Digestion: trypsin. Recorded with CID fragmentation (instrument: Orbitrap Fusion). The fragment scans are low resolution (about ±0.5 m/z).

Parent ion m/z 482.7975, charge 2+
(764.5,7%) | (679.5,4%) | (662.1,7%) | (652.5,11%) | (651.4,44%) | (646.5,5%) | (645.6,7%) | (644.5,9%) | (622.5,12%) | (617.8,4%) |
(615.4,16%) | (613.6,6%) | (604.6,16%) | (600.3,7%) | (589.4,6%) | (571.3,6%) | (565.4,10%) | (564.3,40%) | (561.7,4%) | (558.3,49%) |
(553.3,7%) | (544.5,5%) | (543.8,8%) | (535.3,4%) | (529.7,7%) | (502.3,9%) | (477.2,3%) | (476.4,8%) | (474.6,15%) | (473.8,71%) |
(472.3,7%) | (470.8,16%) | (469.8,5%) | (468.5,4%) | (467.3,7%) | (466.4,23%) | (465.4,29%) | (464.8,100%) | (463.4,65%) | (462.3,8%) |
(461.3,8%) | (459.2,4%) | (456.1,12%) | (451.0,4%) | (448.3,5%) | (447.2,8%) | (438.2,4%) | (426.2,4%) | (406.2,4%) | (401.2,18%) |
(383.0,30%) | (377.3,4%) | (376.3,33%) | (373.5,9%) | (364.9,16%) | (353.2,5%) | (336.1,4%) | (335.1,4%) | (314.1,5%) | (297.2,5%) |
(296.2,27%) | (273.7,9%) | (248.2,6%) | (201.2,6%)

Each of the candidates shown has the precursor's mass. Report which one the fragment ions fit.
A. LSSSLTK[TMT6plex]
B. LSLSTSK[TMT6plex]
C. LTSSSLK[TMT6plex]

LSLSTSK[TMT6plex], option B.

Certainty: 99%
Peaks accounted for: 201.2 = b2; 296.2 = b3-H2O; 314.1 = b3; 376.3 = y1; 377.3 = y1 iso1; 383.0 = y5^2; 401.2 = b4; 463.4 = y2; 473.8 = precursor-H2O^2; 502.3 = b5; 564.3 = y3; 565.4 = y3 iso1; 571.3 = b6-H2O; 589.4 = b6; 651.4 = y4; 652.5 = y4 iso1; 764.5 = y5